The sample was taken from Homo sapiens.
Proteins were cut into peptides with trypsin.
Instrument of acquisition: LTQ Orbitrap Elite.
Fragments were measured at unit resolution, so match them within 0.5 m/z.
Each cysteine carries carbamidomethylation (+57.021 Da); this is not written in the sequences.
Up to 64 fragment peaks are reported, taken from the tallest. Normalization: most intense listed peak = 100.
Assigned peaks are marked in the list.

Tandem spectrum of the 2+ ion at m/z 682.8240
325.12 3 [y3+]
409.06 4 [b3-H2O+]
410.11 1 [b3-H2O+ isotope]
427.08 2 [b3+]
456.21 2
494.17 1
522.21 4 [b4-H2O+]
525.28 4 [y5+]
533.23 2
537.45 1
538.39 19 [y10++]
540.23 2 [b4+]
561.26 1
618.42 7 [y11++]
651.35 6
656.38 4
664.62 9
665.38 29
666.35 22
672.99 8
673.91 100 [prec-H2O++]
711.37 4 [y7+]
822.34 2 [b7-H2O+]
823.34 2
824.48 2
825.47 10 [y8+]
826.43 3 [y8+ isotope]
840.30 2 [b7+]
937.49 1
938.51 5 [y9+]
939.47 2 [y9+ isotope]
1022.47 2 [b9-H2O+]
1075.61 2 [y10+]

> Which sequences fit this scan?
ECHLNADTVSSK[+4.0251], 99%

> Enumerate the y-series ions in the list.
y3, y5, y7, y8, y9, y10 and y11.